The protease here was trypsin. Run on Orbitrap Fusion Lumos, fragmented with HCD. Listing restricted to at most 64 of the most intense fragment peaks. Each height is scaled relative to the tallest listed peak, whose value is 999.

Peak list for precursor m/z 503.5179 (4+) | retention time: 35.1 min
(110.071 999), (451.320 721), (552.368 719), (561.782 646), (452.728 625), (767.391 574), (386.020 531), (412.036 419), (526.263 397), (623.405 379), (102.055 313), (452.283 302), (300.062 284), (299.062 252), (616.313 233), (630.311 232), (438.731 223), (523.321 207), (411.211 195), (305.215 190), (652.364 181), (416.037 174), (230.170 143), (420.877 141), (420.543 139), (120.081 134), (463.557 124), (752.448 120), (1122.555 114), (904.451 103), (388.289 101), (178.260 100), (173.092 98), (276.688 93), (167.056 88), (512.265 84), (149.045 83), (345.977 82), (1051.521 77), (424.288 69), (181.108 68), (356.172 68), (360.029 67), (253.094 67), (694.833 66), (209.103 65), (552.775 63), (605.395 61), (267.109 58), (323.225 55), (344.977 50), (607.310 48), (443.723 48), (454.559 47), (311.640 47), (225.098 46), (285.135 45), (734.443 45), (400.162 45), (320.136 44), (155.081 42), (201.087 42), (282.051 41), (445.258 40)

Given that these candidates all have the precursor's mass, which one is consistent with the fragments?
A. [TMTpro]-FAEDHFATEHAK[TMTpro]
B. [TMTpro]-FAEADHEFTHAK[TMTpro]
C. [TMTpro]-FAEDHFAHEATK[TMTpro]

C, i.e. [TMTpro]-FAEDHFAHEATK[TMTpro]. How many b and y ions match? 12 for A, 5 for B and 20 for C.

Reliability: 0.99
Peak assignments: 451.320: y1, 552.368: y2, 276.688: y2++, 623.405: y3, 752.448: y4, 445.258: y5++, 452.283: b1, 523.321: b2, 652.364: b3, 767.391: b4, 904.451: b5, 452.728: b5++, 1051.521: b6, 526.263: b6++, 1122.555: b7, 561.782: b7++, 630.311: b8++, 420.543: b8+++, 694.833: b9++, 463.557: b9+++, 605.395: y3-H2O, 734.443: y4-H2O, 443.723: b5-H2O++, 552.775: b7-H2O++, 424.288: a1, 155.081: internal-AT-H2O, 173.092: internal-AT, 181.108: internal-AH-CO, 201.087: internal-AE, 209.103: internal-AH, 225.098: internal-DH-CO, 253.094: internal-DH, 267.109: internal-HE, 285.135: internal-HF, 356.172: internal-HFA, 400.162: internal-DHF, 102.055: immonium E, 110.071: immonium H, 120.081: immonium F, 305.215: intact tag, 420.877: b8+++ 13C